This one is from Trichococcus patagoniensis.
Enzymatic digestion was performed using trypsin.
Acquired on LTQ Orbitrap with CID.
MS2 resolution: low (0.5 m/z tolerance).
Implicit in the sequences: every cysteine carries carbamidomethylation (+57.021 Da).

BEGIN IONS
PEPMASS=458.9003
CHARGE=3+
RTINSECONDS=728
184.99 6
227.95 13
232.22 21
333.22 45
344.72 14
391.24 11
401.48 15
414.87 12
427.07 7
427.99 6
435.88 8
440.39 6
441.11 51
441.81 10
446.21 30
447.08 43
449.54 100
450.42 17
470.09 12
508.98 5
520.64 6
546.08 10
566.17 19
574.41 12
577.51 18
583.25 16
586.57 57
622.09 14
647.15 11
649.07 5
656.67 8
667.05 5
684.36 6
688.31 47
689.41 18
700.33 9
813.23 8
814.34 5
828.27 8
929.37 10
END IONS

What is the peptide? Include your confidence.
LANETGAATVNEGK 99%

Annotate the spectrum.
m/z 333.22: y3 +EGK
m/z 447.08: y4 +N
m/z 546.08: y5 +V
m/z 647.15: y6 +T
m/z 184.99: b2 +LA
m/z 586.57: b12^2
m/z 828.27: y9-H2O
m/z 929.37: y10-H2O
m/z 414.87: y9-H2O^2 or b9^2

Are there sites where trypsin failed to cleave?
Count: 0.

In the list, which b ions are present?
b2 and b12.

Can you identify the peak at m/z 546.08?
The peak at m/z 546.08 belongs to y5, i.e. the last 5 residues (VNEGK), charge 1+.